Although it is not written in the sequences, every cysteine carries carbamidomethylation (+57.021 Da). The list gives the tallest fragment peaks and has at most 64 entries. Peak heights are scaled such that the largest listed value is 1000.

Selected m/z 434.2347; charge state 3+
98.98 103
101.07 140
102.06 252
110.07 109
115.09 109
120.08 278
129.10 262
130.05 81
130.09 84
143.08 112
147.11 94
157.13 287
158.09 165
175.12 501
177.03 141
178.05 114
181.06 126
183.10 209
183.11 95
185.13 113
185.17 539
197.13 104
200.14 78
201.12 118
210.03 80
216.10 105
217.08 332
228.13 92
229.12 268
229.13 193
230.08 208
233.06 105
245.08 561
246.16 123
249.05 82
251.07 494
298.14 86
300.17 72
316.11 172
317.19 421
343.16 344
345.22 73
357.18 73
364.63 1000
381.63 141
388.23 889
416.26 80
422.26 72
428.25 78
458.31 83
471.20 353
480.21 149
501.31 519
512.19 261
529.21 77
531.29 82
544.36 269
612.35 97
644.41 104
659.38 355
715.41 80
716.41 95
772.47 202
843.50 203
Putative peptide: IDNLESQLAAAR - confident
PTMs: none
Formula: C54H93N17O20
Calculated monoisotopic mass: 1299.6783 Da
Mass error: +3.1 ppm
Cleavages seen: 8 of 11
Precursor neutral mass: 1299.682 Da
Order taken from the database: I1-D2, L4-E5, S6-Q7
Labelled peaks: {"175.12": "y1", "246.16": "y2", "317.19": "y3", "388.23": "y4", "501.31": "y5", "716.41": "y7", "229.12": "b2", "343.16": "b3", "158.09": "y1-NH3", "229.13": "y2-NH3", "300.17": "y3-NH3", "612.35": "y6-NH3", "201.12": "a2", "357.18": "NLE internal", "101.07": "Imm-Q", "102.06": "Imm-E"}

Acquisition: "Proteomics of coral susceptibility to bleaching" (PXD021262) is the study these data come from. Recorded for this sample: organism: Montipora capitata; material: coral tissue and skeletal matrix. Digested with trypsin. Fragmentation by HCD; spectra measured on Q Exactive.